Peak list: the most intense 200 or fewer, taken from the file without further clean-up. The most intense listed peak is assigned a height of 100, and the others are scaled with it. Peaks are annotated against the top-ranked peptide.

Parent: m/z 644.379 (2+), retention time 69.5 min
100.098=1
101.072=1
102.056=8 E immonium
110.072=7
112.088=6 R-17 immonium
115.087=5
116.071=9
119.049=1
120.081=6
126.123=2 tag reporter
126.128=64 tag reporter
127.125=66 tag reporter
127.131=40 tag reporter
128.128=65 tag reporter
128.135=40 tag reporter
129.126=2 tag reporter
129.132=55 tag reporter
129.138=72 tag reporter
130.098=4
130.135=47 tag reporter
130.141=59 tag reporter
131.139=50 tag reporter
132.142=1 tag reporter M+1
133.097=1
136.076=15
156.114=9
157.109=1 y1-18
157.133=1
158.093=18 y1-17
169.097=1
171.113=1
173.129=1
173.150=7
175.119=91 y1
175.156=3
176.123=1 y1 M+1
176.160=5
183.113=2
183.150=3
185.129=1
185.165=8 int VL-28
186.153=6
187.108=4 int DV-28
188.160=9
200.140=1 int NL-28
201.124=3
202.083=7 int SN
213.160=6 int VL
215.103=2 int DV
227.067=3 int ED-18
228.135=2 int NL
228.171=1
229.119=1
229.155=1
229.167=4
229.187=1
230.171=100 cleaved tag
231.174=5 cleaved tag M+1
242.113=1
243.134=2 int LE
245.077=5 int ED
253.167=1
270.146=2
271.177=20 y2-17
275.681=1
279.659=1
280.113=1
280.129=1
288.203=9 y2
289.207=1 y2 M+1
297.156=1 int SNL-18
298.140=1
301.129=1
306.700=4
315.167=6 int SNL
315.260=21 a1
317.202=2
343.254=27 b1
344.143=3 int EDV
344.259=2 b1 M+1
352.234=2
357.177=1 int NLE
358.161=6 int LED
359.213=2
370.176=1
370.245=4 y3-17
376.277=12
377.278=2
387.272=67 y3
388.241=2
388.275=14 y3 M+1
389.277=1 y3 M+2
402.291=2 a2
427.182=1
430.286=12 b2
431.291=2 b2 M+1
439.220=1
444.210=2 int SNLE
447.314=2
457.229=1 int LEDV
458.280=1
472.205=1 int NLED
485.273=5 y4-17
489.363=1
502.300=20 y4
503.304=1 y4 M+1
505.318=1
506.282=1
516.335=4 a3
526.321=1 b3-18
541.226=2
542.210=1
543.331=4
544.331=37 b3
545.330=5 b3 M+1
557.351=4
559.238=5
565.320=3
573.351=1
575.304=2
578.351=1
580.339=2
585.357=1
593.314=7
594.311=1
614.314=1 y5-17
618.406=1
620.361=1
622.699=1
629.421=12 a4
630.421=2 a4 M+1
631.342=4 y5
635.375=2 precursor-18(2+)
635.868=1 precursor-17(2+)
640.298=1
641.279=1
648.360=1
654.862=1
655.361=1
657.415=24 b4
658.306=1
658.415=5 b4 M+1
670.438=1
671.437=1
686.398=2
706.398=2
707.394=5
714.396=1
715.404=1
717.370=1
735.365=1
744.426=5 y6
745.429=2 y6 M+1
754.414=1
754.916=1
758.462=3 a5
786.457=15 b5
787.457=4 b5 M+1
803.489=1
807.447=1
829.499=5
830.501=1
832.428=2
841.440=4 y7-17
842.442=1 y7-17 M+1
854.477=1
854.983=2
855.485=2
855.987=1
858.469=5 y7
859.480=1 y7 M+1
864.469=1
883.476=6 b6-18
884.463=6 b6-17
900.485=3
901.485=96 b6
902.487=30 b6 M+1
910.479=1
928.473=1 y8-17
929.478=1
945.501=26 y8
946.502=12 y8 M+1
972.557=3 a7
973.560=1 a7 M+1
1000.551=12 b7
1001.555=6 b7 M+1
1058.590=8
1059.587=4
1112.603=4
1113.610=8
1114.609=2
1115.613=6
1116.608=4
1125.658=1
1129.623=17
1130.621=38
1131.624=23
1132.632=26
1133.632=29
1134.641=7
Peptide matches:
1) (tmt)-LSNLEDVLR (prob. 0.99)
Modifications: a TMT 6/10/11-plex tag on the N-terminus | Calculated monoisotopic mass: 1286.7397 Da | Explained intensity: 77% | Bonds covered: 8 of 8 | Species: Mus musculus | Residues the ladder does not order: none

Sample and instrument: Biological source: Mus musculus. Experimental condition: material: skeletal muscle. Protein digestion was performed with trypsin. The peptides were measured on Q Exactive HF.